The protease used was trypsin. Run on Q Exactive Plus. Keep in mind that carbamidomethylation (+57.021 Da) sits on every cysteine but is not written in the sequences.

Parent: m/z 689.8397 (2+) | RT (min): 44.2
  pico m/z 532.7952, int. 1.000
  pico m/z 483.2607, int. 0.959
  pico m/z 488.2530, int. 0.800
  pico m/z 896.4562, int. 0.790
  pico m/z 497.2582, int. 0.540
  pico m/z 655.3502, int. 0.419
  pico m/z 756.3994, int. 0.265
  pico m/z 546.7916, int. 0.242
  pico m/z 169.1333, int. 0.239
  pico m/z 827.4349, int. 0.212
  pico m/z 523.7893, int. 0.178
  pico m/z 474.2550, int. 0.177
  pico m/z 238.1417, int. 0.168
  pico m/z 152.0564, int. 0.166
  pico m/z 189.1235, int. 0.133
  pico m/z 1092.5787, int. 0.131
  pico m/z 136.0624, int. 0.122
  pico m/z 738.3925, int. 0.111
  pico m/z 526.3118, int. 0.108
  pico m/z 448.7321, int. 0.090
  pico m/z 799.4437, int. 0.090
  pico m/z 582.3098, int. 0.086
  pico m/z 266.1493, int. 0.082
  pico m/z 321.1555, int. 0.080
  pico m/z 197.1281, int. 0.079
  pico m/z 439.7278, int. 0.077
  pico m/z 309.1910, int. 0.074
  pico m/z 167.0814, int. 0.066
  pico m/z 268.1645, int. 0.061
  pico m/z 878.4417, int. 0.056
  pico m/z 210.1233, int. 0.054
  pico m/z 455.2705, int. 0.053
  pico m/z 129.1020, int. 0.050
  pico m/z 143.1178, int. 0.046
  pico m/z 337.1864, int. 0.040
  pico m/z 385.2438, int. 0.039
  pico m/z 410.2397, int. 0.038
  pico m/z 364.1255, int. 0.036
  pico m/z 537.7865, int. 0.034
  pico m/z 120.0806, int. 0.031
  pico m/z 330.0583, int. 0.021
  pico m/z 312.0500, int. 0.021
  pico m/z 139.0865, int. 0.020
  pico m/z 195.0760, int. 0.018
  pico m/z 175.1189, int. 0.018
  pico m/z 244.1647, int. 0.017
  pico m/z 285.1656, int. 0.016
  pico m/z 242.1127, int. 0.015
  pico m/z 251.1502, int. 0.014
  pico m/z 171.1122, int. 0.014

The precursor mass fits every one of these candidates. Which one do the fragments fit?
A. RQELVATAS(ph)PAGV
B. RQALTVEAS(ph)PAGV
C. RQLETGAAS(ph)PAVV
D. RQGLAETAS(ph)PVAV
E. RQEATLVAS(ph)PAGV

D: RQGLAETAS(ph)PVAV.

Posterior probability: 0.99
Labelled peaks: 189.1235: y(2); 385.2438: y(4); 285.1656: b(2); 455.2705: b(4); 526.3118: b(5); 655.3502: b(6); 756.3994: b(7); 827.4349: b(8); 171.1122: y(2)-H2O; 738.3925: b(7)-H2O; 896.4562: b(9)-H3PO4; 448.7321: b(9)-H3PO4 2+; 497.2582: b(10)-H3PO4 2+; 1092.5787: b(11)-H3PO4; 546.7916: b(11)-H3PO4 2+; 582.3098: b(12)-H3PO4 2+; 799.4437: a(8); 268.1645: internal-PVA; 364.1255: internal-S(ph)PV